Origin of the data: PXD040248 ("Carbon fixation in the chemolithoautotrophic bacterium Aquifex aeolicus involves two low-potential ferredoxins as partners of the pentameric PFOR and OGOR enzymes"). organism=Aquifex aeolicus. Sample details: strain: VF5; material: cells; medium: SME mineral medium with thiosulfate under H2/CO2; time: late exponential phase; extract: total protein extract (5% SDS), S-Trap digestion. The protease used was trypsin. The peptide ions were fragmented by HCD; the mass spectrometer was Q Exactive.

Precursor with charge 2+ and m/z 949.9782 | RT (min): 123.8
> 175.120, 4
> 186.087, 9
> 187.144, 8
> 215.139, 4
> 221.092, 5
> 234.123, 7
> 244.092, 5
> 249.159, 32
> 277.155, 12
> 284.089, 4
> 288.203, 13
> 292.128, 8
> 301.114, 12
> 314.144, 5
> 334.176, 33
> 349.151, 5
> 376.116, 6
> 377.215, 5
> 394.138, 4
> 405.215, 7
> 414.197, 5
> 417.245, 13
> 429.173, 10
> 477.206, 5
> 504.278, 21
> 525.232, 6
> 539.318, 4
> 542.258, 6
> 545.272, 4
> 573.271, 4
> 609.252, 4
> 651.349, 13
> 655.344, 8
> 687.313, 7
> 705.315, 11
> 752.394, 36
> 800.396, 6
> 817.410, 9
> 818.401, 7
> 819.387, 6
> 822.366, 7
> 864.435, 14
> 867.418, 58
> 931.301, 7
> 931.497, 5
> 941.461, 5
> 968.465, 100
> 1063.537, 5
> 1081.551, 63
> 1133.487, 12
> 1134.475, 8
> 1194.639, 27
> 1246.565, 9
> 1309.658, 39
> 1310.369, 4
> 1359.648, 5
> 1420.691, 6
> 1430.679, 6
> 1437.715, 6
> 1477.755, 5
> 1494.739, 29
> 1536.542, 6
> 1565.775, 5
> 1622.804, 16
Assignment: LYGAGQDLLTDTFSGNVK
Probability correct: 0.99
Modified residues: none
Elemental formula: C84H131N21O29
Error: -0.2 ppm
Bond coverage: 13 of 17
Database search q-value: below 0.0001
Species: Aquifex aeolicus
Measured neutral mass: 1897.942 Da
Stretches of unproven order: L1-Y2, G15-K18
Explained peaks: y4 417.25 | y5 +S 504.28 | y6 +F 651.35 | y7 +T 752.39 | y8 +D 867.42 | y9 +T 968.47 | y10 +L 1081.55 | y11 +L 1194.64 | y12 +D 1309.66 | y12^2+ 655.34 | y13 +Q 1437.72 | y14 +G 1494.74 | y15 +A 1565.78 | y16 +G 1622.80 | b2 +LY 277.16 | b3 +G 334.18 | b4 +A 405.22 | b7 +GQD 705.32 | b8 +L 818.40 | b9 +L 931.50 | y10-H2O 1063.54 | y13-NH3 1420.69 | b6-NH3 573.27 | b7-H2O 687.31 | b8-H2O 800.40 | a2 249.16 | a4 377.22 | prec-NH3^2+ 941.46 | int(GQ) 186.09 | int(LT-CO) 187.14 | int(LT) 215.14 | int(YG) 221.09 | int(QD) 244.09 | int(YGA) 292.13 | int(GQD) 301.11 | int(GAGQ) 314.14 | int(YGAG) 349.15 | int(GQDL) 414.20
Another precursor seems to contribute: GIPSIAIIHEGDYEDIR (2+, m/z 949.49): y1 175.12 | y2 288.20 | b6 539.32 | y9 1133.49 | y10 1246.57 | y11 1359.65